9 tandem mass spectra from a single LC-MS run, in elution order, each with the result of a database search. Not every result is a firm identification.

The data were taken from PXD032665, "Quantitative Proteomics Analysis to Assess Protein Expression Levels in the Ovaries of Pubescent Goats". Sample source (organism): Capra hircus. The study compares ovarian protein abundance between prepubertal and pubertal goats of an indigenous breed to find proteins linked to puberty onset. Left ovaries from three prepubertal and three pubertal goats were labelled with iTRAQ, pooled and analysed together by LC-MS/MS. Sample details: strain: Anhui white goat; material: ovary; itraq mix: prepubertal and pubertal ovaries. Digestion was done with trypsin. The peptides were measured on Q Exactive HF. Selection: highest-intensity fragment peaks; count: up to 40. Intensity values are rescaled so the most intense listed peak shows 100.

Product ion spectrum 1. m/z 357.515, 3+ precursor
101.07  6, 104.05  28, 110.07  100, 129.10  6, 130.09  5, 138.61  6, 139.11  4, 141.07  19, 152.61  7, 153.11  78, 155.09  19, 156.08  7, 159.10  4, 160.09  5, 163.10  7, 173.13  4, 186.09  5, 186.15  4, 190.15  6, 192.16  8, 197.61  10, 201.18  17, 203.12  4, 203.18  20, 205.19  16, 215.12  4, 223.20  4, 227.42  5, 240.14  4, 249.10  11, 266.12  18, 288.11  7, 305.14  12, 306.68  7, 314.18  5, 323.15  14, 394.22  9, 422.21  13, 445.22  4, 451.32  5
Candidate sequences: no reliable match

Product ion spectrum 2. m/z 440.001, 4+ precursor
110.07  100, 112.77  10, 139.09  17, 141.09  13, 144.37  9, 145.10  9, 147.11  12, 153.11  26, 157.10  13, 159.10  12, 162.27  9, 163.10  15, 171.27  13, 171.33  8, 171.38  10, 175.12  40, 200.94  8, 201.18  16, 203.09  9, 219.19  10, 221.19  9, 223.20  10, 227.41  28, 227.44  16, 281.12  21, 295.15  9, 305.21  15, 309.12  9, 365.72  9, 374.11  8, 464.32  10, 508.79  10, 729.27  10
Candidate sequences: none found

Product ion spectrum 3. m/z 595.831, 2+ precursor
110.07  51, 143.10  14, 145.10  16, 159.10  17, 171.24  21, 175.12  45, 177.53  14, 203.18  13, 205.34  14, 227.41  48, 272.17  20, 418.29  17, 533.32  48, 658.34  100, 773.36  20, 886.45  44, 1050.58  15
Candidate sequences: no confident match

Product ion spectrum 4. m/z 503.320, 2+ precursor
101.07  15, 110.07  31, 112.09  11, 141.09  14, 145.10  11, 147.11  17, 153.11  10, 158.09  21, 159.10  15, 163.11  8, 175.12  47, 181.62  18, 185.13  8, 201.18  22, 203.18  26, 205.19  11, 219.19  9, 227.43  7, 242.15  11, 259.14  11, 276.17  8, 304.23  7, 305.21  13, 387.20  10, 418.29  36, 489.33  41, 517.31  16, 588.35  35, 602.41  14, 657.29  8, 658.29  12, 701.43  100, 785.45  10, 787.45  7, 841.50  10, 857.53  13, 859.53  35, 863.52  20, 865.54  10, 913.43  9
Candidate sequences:
#1 (itraq8)-LALAGTR (55%)
Fragment assignments:
101.07  15 [none], 110.07  31 [none], 112.09  11 [imm R-NH3], 141.09  14 [none], 145.10  11 [none], 147.11  17 [none], 153.11  10 [none], 158.09  21 [y1-NH3], 159.10  15 [none], 163.11  8 [none], 175.12  47 [y1], 181.62  18 [none], 185.13  8 [none], 201.18  22 [none], 203.18  26 [none], 205.19  11 [none], 219.19  9 [none], 227.43  7 [none], 242.15  11 [int. LAG], 259.14  11 [y2-NH3], 276.17  8 [y2], 304.23  7 [none], 305.21  13 [tag ion], 387.20  10 [y4-NH3], 418.29  36 [b1], 489.33  41 [b2], 517.31  16 [y5], 588.35  35 [y6], 602.41  14 [b3], 657.29  8 [none], 658.29  12 [none], 701.43  100 [none], 785.45  10 [none], 787.45  7 [none], 841.50  10 [none], 857.53  13 [none], 859.53  35 [none], 863.52  20 [none], 865.54  10 [none], 913.43  9 [none]

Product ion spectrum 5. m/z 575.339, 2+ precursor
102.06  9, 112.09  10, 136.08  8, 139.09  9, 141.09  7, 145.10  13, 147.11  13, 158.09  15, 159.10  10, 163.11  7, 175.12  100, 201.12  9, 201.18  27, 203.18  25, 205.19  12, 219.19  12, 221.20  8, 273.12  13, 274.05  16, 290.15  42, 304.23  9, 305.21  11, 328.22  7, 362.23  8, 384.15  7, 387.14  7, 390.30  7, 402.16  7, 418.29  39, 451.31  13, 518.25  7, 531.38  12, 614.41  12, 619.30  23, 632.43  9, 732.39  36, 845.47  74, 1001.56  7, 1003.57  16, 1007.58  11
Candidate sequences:
#1 (itraq8)-LLTVEDR (80%)
Fragment assignments:
102.06  9 [imm E], 112.09  10 [imm R-NH3], 136.08  8 [none], 139.09  9 [none], 141.09  7 [none], 145.10  13 [none], 147.11  13 [none], 158.09  15 [y1-NH3], 159.10  10 [none], 163.11  7 [none], 175.12  100 [y1], 201.12  9 [int. TV], 201.18  27 [none], 203.18  25 [none], 205.19  12 [none], 219.19  12 [none], 221.20  8 [none], 273.12  13 [y2-NH3], 274.05  16 [none], 290.15  42 [y2], 304.23  9 [none], 305.21  11 [none], 328.22  7 [none], 362.23  8 [none], 384.15  7 [none], 387.14  7 [none], 390.30  7 [a1], 402.16  7 [y3-NH3], 418.29  39 [b1], 451.31  13 [none], 518.25  7 [y4], 531.38  12 [b2], 614.41  12 [b3-H2O], 619.30  23 [y5], 632.43  9 [b3], 732.39  36 [y6], 845.47  74 [none], 1001.56  7 [none], 1003.57  16 [none], 1007.58  11 [none]

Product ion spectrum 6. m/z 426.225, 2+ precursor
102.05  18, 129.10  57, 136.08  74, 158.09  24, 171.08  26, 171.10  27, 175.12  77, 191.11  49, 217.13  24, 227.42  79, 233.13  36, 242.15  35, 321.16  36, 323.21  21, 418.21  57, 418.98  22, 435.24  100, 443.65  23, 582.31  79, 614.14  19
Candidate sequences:
#1 (ac)-AGVFPYR (65%)
Fragment assignments:
102.05  18 [none], 129.10  57 [none], 136.08  74 [imm Y], 158.09  24 [y1-NH3], 171.08  26 [b2], 171.10  27 [none], 175.12  77 [y1], 191.11  49 [none], 217.13  24 [none], 227.42  79 [none], 233.13  36 [none], 242.15  35 [a3], 321.16  36 [y2-NH3], 323.21  21 [none], 418.21  57 [y3-NH3], 418.98  22 [none], 435.24  100 [y3], 443.65  23 [none], 582.31  79 [y4], 614.14  19 [none]

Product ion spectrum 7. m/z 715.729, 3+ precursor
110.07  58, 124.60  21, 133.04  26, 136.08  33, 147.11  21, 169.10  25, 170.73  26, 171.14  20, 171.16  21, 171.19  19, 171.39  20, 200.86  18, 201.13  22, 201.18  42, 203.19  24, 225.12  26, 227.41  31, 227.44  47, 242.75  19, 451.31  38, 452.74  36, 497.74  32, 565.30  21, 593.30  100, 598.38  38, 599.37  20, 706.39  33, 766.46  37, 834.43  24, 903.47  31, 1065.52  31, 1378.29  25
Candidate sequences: not identified

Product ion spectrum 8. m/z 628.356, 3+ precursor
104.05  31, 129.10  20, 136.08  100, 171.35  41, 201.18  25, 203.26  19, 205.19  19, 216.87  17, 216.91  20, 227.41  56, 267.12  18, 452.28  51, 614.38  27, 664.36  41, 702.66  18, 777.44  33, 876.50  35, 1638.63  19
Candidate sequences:
#1 (itraq8)-FPDLVMYVYK(itraq8) (90%)
Bond coverage: 5 of 9
Fragment assignments:
104.05  31 [imm M], 129.10  20 [none], 136.08  100 [imm Y], 171.35  41 [none], 201.18  25 [none], 203.26  19 [none], 205.19  19 [none], 216.87  17 [none], 216.91  20 [none], 227.41  56 [none], 267.12  18 [none], 452.28  51 [b1], 614.38  27 [y2], 664.36  41 [b3], 702.66  18 [none], 777.44  33 [b4], 876.50  35 [b5], 1638.63  19 [none]

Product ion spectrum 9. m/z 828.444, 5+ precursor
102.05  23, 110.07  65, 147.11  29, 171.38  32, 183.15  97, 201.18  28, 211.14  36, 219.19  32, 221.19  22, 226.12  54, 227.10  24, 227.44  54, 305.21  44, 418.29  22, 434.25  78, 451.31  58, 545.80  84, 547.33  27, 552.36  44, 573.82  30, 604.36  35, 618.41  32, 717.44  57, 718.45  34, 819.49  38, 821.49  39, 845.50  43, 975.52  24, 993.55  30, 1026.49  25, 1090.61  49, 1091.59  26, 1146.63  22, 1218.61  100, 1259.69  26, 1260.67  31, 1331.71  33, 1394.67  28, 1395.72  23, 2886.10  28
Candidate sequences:
#1 (itraq8)-ELGLQEEDIIPIPQLFC(cam)LEHIANAPPSEQTK(itraq8) (90%)
Bond coverage: 11 of 30
Fragment assignments:
102.05  23 [imm E], 110.07  65 [imm H], 147.11  29 [none], 171.38  32 [none], 183.15  97 [int. IP-CO], 201.18  28 [none], 211.14  36 [int. IP], 219.19  32 [none], 221.19  22 [none], 226.12  54 [int. PQ], 227.10  24 [none], 227.44  54 [none], 305.21  44 [tag ion], 418.29  22 [none], 434.25  78 [b1], 451.31  58 [y1], 545.80  84 [y7²⁺], 547.33  27 [b2], 552.36  44 [y2], 573.82  30 [none], 604.36  35 [b3], 618.41  32 [none], 717.44  57 [b4], 718.45  34 [none], 819.49  38 [none], 821.49  39 [none], 845.50  43 [b5], 975.52  24 [none], 993.55  30 [y6], 1026.49  25 [none], 1090.61  49 [y7], 1091.59  26 [none], 1146.63  22 [none], 1218.61  100 [b8], 1259.69  26 [none], 1260.67  31 [none], 1331.71  33 [b9], 1394.67  28 [none], 1395.72  23 [y22-NH3²⁺], 2886.10  28 [none]